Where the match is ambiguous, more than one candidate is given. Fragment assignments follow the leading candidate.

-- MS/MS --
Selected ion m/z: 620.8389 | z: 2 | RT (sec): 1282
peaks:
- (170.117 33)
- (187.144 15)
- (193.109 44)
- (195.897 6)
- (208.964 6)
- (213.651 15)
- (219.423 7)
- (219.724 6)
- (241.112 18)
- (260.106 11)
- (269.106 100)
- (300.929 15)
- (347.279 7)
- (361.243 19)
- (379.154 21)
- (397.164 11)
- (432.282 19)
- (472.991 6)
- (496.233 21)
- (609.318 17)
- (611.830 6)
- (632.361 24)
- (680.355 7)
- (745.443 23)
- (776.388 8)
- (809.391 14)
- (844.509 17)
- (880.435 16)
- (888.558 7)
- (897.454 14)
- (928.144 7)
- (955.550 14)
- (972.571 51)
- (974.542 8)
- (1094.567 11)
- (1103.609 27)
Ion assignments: 361.24 is y2; 432.28 is y3; 632.36 is y5; 745.44 is y6; 844.51 is y7; 972.57 is y8; 1103.61 is y9; 269.11 is b2; 397.16 is b3; 496.23 is b4; 609.32 is b5; 680.36 is b6; 809.39 is b7; 880.44 is b8; 1094.57 is b9; 955.55 is y8-NH3; 379.15 is b3-H2O; 241.11 is a2; 611.83 is precursor-H2O 2+; 260.11 is MQ internal
Candidate: HMQVIAEAK[hydroxyisobutyryl]K (0.90)
Modifications: hydroxyisobutyrylation on K9; Chemical formula: C54H93N15O16S; Monoisotopic mass: 1239.6645 Da; Order taken from the database: none

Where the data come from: Experimental condition: organism: Botrytis cinerea; strain: B05.10; material: mycelium; genotype: wild type; medium: YEPD; extract: anti-lactyllysine enriched tryptic peptides. enzyme=trypsin. These are HCD spectra acquired on Q Exactive HF.